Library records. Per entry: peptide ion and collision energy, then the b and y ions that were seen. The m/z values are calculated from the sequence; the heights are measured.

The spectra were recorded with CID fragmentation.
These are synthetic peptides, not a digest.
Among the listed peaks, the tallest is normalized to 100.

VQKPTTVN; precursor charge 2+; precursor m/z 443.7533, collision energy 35
133.061=8 "y1"
228.134=44 "b2"
232.129=3 "y2"
333.177=1 "y3"
356.229=7 "b3"
377.727=10 "b7^2"
394.219=14 "y7^2"
434.225=7 "y4"
531.277=29 "y5"
554.330=2 "b5"
655.377=6 "b6"
659.372=100 "y6"
754.446=41 "b7"
787.431=7 "y7"

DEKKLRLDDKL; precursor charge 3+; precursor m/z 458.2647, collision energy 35
132.102=3 "y1"
245.077=5 "b2"
260.197=8 "y2"
373.172=3 "b3"
375.224=14 "y3"
380.222=19 "y6^2"
385.730=5 "b6^2"
436.764=36 "y7^2"
442.272=10 "b7^2"
490.251=7 "y4"
499.785=51 "b8^2"
501.267=29 "b4"
557.299=37 "b9^2"
564.859=47 "y9^2"
603.335=8 "y5"
614.351=5 "b5"
621.346=100 "b10^2"
629.380=20 "y10^2"
759.436=3 "y6"
998.563=3 "b8"

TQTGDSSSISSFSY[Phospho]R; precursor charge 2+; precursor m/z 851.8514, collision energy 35
331.161=4 "b3"
388.183=2 "b4"
418.149=9 "y2"
470.202=5 "y7^2"
503.210=12 "b5"
505.181=31 "y3"
513.718=4 "y8^2"
557.234=3 "y9^2"
590.242=7 "b6"
600.750=2 "y10^2"
652.249=22 "y4"
658.264=6 "y11^2"
677.274=8 "b7"
686.774=8 "y12^2"
737.298=57 "y13^2"
739.281=40 "y5"
764.306=9 "b8"
801.328=10 "y14^2"
826.313=100 "y6"
877.390=14 "b9"
939.397=19 "y7"
964.422=9 "b10"
1026.429=33 "y8"
1051.454=3 "b11"
1113.461=28 "y9"
1198.522=6 "b12"
1200.493=28 "y10"
1285.554=3 "b13"
1315.520=5 "y11"
1372.542=25 "y12"
1473.589=37 "y13"
1528.584=5 "b14"

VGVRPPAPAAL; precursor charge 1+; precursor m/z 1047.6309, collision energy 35
371.229=6 "y4"
412.267=31 "b4"
442.266=1 "y5"
509.319=1 "b5"
539.319=3 "y6"
636.372=100 "y7"
677.409=14 "b7"
774.462=2 "b8"
792.473=5 "y8"
845.499=8 "b9"
891.541=6 "y9"
916.536=27 "b10"
948.562=2 "y10"

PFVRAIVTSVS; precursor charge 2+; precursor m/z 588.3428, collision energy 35
205.118=7 "y2"
245.128=10 "b2"
292.150=7 "y3"
342.713=10 "b6^2"
344.197=7 "b3"
392.247=7 "b7^2"
393.198=26 "y4"
416.748=2 "y8^2"
442.771=40 "b8^2"
466.282=5 "y9^2"
486.287=88 "b9^2"
492.266=24 "y5"
500.298=10 "b4"
535.821=100 "b10^2"
539.816=26 "y10^2"
571.335=60 "b5"
605.350=2 "y6"
676.388=2 "y7"
684.419=40 "b6"
783.488=67 "b7"
832.489=5 "y8"
884.535=29 "b8"
931.557=7 "y9"
971.567=38 "b9"

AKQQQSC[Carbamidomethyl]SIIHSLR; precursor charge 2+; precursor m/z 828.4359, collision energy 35
288.203=5 "y2"
328.198=11 "b3"
375.235=38 "y3"
413.251=3 "y7^2"
456.257=6 "b4"
512.294=100 "y4"
536.782=3 "y9^2"
584.315=6 "b5"
600.811=3 "y10^2"
625.378=75 "y5"
641.322=4 "b11^2"
664.841=5 "y11^2"
671.347=5 "b6"
684.838=3 "b12^2"
728.870=35 "y12^2"
738.462=16 "y6"
741.380=3 "b13^2"
792.917=20 "y13^2"
918.410=4 "b8"
985.525=41 "y8"
1031.494=22 "b9"
1072.557=94 "y9"
1144.578=41 "b10"
1200.615=56 "y10"
1281.637=43 "b11"
1328.674=49 "y11"
1368.669=6 "b12"
1456.733=8 "y12"
1481.753=13 "b13"

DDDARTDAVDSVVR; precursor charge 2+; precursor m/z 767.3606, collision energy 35
460.288=30 "y4"
559.302=4 "y10^2"
573.226=3 "b5"
575.315=3 "y5"
594.820=100 "y11^2"
652.334=40 "y12^2"
674.274=3 "b6"
709.847=30 "y13^2"
745.420=19 "y7"
789.301=11 "b7"
860.338=4 "b8"
959.406=3 "b9"
961.495=7 "y9"
1074.433=25 "b10"
1260.534=1 "b12"
1359.602=3 "b13"

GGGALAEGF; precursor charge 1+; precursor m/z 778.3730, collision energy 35
243.109=2 "b4"
352.150=2 "y3"
356.193=17 "b5"
423.187=11 "y4"
427.230=45 "b6"
536.271=15 "y5"
556.273=100 "b7"
607.309=3 "y6"
613.294=76 "b8"
664.330=7 "y7"

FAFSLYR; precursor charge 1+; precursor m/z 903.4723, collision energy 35
338.182=24 "y2"
366.181=27 "b3"
451.266=61 "y3"
453.213=34 "b4"
538.298=100 "y4"
566.297=59 "b5"
685.367=65 "y5"
729.361=40 "b6"
756.404=52 "y6"

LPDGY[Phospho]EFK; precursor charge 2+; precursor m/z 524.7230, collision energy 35
211.144=3 "b2"
294.181=10 "y2"
326.171=2 "b3"
419.655=3 "y6^2"
468.181=100 "y7^2"
723.275=6 "y5"
755.265=11 "b6"
838.302=20 "y6"
902.333=2 "b7"
935.355=9 "y7"

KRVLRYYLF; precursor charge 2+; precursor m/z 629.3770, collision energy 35
249.182=7 "b4^2"
279.170=11 "y2"
285.203=12 "b2"
327.232=29 "b5^2"
381.203=4 "y5^2"
384.272=4 "b3"
408.764=11 "b6^2"
437.745=2 "y6^2"
442.234=4 "y3"
487.279=4 "y7^2"
490.295=45 "b7^2"
497.356=12 "b4"
546.837=100 "b8^2"
565.329=80 "y8^2"
605.297=4 "y4"
653.457=9 "b5"
761.398=12 "y5"
874.482=18 "y6"
973.551=73 "y7"
1092.668=4 "b8"

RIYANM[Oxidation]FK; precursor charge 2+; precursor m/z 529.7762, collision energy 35
270.192=6 "b2"
294.181=38 "y2"
383.189=68 "b6^2"
433.256=17 "b3"
441.217=10 "y3"
456.723=3 "b7^2"
504.293=19 "b4"
555.260=6 "y4"
618.336=59 "b5"
626.297=8 "y5"
765.371=100 "b6"
789.360=11 "y6"
902.444=24 "y7"
912.440=83 "b7"

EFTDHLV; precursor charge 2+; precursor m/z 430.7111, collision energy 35
231.170=34 "y2"
242.132=2 "y4^2"
277.118=14 "b2"
292.656=33 "y5^2"
315.630=2 "b5^2"
366.190=5 "y6^2"
368.229=12 "y3"
372.172=31 "b6^2"
378.166=1 "b3"
483.256=47 "y4"
584.304=100 "y5"
630.252=5 "b5"
743.336=42 "b6"